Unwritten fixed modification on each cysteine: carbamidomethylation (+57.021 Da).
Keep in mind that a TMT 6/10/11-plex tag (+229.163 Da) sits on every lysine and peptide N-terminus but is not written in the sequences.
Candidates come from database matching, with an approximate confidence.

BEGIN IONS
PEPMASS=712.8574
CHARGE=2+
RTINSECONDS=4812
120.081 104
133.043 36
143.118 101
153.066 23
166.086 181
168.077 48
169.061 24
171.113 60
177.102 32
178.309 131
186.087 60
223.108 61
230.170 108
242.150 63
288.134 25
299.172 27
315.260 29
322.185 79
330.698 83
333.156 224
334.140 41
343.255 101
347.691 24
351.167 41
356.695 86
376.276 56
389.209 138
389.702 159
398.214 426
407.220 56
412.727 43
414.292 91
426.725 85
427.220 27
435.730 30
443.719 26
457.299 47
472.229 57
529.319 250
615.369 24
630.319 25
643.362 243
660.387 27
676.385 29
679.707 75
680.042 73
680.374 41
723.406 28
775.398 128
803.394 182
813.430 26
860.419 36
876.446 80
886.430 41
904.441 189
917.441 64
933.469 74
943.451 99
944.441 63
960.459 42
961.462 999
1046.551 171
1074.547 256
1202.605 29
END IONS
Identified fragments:
  166.086 y1
  223.108 y2
  351.167 y3
  343.255 b1
  414.292 b2
  529.319 b3
  643.362 b4
  803.394 b5
  904.441 b6
  961.462 b7
  1074.547 b8
  1202.605 b9
  333.156 y3-H2O
  334.140 y3-NH3
  886.430 b6-H2O
  943.451 b7-H2O
  944.441 b7-NH3
  315.260 a1
  615.369 a4
  775.398 a5
  876.446 a6
  933.469 a7
  1046.551 a8
  143.118 internal GL-CO
  171.113 internal GL
  186.087 internal QG
  242.150 internal LQ
  299.172 internal GLQ
  120.081 imm(F)
  133.043 imm(C(cam))
  230.170 intact tag
Proposed sequence: LADNCTGLQGF 99%
Formula: C58[13C]4H98N15[15N]O20S
Theoretical neutral mass: 1423.6969 Da
Precursor mass error: +2.4 ppm
Intensity explained: 66%
Bonds covered: 10 of 10
Precursor neutral mass: 1423.700 Da
Termini: one end was not made by the enzyme

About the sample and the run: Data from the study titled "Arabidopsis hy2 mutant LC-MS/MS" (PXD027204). Species: Arabidopsis thaliana. The sample: strain: Col-4; material: seedlings; genotype: wild type; medium: half-strength Murashige and Skoog, 1% sucrose, agar; fraction: 5. Enzyme used for proteolysis: trypsin. Recorded with HCD fragmentation (instrument: Orbitrap Fusion Lumos).